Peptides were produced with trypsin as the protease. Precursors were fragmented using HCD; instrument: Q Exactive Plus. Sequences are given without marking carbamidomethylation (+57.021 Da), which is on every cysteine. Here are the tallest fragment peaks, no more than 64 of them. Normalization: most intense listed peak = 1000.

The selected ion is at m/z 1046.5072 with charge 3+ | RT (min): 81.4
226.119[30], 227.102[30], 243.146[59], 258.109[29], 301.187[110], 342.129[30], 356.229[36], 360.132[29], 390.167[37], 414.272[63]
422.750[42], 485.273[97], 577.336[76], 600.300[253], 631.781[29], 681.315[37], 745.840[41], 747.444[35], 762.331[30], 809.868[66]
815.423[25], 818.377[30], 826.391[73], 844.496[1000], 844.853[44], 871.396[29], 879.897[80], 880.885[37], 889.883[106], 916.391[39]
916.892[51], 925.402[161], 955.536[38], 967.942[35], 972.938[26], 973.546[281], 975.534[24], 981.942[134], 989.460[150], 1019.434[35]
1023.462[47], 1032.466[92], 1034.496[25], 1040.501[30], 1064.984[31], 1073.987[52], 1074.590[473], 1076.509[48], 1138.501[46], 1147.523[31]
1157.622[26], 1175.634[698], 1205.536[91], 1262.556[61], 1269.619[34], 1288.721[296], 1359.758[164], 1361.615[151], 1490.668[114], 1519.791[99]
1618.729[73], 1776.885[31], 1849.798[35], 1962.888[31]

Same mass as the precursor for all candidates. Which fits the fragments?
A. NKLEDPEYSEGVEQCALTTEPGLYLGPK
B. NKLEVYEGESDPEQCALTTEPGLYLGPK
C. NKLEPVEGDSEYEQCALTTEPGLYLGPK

Option A, NKLEDPEYSEGVEQCALTTEPGLYLGPK.

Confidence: secure, 99%
Identified fragments:
b2-NH3 226.119
int PE 227.102
b2 243.146
int EQ 258.109
y3 301.187
int EDP 342.129
b3 356.229
int QCA 360.132
int PEY 390.167
y4 414.272
y8²⁺ 422.750
b4 485.273
y5 577.336
b5 600.300
b11²⁺ 631.781
b12²⁺ 681.315
b13²⁺ 745.840
y7 747.444
b14²⁺ 809.868
y15-H2O²⁺ 815.423
b7 826.391
y8 844.496
b15-H2O²⁺ 880.885
b15²⁺ 889.883
b16-H2O²⁺ 916.391
b16-NH3²⁺ 916.892
b16²⁺ 925.402
y9-H2O 955.536
b17-H2O²⁺ 972.938
y9 973.546
b17²⁺ 981.942
b8 989.460
b18-H2O²⁺ 1023.462
b18²⁺ 1032.466
p-H2O³⁺ 1040.501
b19-H2O²⁺ 1073.987
y10 1074.590
b20-H2O²⁺ 1138.501
b20²⁺ 1147.523
y11-H2O 1157.622
y11 1175.634
b10 1205.536
b11 1262.556
y23²⁺ 1269.619
y12 1288.721
y13 1359.758
b12 1361.615
b13 1490.668
y14 1519.791
b14 1618.729
y16 1776.885
b16 1849.798
b17 1962.888